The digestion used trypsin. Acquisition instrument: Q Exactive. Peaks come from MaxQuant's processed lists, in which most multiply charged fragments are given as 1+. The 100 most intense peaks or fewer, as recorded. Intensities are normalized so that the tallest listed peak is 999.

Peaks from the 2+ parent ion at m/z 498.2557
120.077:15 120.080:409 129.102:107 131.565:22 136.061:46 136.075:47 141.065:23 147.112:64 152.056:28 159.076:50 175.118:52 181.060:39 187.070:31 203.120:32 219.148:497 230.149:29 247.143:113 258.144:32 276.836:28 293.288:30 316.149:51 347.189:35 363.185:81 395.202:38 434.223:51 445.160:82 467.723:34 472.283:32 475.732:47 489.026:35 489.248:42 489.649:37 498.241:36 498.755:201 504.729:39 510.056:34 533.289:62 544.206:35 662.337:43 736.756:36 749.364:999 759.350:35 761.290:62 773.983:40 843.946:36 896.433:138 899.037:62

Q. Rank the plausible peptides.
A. VFSEVASEK, 0.99

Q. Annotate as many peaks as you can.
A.
| m/z | ion |
|---|---|
| 147.112 | y1 |
| 363.185 | y3 |
| 434.223 | y4 |
| 533.289 | y5 |
| 662.337 | y6 |
| 749.364 | y7 |
| 896.433 | y8 |
| 247.143 | b2 |
| 129.102 | y1-H2O |
| 258.144 | y2-H2O |
| 219.148 | a2 |
| 489.248 | parent-H2O 2+ |
| 141.065 | int. AS-H2O |
| 159.076 | int. AS |
| 316.149 | int. SEV |
| 120.080 | immonium F |